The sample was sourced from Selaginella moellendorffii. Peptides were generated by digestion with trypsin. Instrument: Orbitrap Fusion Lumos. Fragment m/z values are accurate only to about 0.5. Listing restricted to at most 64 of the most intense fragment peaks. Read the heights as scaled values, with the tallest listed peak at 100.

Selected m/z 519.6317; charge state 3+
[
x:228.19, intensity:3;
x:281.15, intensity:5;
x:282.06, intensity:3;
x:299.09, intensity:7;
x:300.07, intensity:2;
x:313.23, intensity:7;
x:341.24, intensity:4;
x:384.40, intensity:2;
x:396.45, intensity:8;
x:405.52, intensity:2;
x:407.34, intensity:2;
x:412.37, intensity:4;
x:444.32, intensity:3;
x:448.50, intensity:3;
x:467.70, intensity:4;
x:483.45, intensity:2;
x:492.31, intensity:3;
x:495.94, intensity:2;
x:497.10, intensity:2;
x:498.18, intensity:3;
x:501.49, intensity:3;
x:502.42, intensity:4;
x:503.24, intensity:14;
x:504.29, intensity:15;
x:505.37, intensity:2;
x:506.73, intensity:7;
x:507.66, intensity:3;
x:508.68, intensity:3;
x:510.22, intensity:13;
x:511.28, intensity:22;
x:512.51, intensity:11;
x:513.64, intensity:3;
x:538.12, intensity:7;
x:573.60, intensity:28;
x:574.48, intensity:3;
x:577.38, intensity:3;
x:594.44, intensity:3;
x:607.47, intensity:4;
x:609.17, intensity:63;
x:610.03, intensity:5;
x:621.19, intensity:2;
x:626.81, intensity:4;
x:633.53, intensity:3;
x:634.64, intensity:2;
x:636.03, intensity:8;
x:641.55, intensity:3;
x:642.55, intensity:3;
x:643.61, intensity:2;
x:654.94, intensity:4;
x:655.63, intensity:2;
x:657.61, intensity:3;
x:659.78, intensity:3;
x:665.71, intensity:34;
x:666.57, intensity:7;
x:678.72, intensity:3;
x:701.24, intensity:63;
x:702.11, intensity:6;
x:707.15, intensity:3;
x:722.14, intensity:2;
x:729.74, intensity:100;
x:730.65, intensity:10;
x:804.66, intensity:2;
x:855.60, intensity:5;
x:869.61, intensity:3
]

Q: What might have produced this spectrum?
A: VGALAAAEAVAGKPGFK (prob. 0.99)

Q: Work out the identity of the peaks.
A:
729.74 y16++
609.17 y13++
701.24 y15++
665.71 y14++
573.60 y12++
412.37 b5
341.24 b4
228.19 b3

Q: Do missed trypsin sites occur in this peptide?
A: Count: 0.